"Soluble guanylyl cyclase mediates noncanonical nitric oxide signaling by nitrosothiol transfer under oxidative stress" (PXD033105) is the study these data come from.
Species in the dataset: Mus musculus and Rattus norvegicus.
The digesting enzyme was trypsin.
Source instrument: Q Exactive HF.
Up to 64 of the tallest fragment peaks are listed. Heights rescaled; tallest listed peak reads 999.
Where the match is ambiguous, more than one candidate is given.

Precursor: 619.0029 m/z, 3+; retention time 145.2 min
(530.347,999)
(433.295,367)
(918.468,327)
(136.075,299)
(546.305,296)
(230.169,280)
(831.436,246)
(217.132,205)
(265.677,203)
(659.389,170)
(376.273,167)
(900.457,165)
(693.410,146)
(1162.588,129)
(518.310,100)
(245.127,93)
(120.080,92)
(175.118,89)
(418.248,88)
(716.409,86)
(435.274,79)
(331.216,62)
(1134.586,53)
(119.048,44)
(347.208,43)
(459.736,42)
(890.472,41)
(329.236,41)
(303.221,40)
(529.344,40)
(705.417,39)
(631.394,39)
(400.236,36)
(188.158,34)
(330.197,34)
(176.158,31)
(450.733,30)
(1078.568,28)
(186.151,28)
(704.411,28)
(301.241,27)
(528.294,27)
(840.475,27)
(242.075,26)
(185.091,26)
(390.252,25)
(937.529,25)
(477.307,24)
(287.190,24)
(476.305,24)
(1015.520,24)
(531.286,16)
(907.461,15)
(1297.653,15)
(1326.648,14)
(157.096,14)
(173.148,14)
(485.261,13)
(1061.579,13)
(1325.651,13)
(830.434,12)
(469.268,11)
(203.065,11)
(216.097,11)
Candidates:
1) [TMT6plex]-TSQLGDSPFYPGK[TMT6plex] - 0.99
Elemental formula: C79[13C]8H133N17[15N]2O25
Theoretical neutral mass: 1853.9929 Da
Precursor error: -3.3 ppm
Backbone bonds with an ion: 12 of 12
Peaks accounted for: imm F 120.08, imm Y 136.08, int. SP-CO 157.10, int. SP 185.09, int. DS 203.07, int. SQ 216.10, int. PF-CO 217.13, tag ion 230.17, int. PF 245.13, y3++ 265.68, a1 303.22, b1 331.22, y4++ 347.21, y1 376.27, a2 390.25, b2-H2O 400.24, b2 418.25, y2 433.30, y6++ 469.27, a3 518.31, b3-H2O 528.29, y3 530.35, b3 546.31, a4 631.39, b4 659.39, y4 693.41, b5 716.41, b6 831.44, y5 840.48, a7 890.47, b7-H2O 900.46, b7 918.47, y6 937.53, b8 1015.52, a9 1134.59, b9 1162.59, a10 1297.65, b10 1325.65, b10 iso1 1326.65